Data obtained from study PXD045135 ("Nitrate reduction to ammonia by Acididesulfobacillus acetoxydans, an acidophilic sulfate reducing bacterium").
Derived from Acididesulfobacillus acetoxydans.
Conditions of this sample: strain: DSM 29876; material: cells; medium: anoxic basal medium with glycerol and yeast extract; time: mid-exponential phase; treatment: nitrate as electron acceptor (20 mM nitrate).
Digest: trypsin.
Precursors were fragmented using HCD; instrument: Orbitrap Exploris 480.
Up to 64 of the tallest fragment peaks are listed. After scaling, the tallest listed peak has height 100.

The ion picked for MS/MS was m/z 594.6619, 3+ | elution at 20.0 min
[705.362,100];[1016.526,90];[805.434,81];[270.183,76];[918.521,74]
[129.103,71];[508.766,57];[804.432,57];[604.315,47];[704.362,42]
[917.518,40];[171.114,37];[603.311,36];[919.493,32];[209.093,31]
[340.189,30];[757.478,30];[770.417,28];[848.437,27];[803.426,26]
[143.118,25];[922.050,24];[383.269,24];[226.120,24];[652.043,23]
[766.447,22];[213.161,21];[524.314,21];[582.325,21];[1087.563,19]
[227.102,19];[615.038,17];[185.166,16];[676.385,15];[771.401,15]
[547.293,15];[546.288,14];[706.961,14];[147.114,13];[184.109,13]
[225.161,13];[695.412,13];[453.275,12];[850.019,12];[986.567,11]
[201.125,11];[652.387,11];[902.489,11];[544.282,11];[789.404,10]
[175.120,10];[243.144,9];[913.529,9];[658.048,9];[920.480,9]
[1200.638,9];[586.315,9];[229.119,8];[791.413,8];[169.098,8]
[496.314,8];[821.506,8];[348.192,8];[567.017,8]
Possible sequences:
1) NKPELLAPAGDMEKLR 99%
Modifications: none; Chemical formula: C77H132N22O24S; Calculated monoisotopic mass: 1780.9506 Da; Intensity explained: 32%; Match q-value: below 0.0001; Source protein: Collagenase-like protease (DEACI_1502, A0A8S0W870); Taxon: Acididesulfobacillus acetoxydans; Observed mass: 1780.964 Da; Order not shown by the fragments: N1-K2, P3-L5, P8-A9, M12-L15
Assignments:
- y1, 175.120
- b2-NH3, 226.120
- b2, 243.144
- internal PEL, 340.189
- internal PELL, 453.275
- y9^2, 508.766
- internal PELLA, 524.314
- y10^2, 544.282
- b5, 582.325
- y5, 676.385
- b6, 695.412
- b7, 766.447
- y14^2, 770.417
- y6, 791.413
- b15^2, 804.432
- y7, 848.437
- b9-NH3, 917.518
- y9, 1016.526
- y10, 1087.563
- y11, 1200.638